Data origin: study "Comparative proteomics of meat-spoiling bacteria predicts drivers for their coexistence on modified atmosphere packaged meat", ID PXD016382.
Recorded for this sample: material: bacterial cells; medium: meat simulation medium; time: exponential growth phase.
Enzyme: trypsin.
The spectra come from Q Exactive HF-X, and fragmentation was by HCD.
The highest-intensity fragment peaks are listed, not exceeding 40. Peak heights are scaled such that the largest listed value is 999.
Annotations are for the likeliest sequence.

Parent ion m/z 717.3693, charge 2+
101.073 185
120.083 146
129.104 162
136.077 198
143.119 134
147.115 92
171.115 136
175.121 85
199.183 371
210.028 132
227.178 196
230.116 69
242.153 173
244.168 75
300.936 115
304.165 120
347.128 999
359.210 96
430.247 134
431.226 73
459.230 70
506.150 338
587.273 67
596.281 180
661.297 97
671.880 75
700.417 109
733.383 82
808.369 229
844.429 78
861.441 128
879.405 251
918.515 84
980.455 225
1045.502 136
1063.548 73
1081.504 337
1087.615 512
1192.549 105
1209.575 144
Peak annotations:
175.121,y1 +R
359.210,y3 +PS
430.247,y4 +A
844.429,y8
1045.502,y10 +SN
171.115,b2 +AV
242.153,b3 +A
143.119,a2
120.083,imm(F)
Best hit: AVAFSNDDAIAPSR - probable, 90%
Calculated mass: 1432.6947 Da; Residues whose order the peaks leave open: A1-V2, S5-N6, D7-I10, P12-S13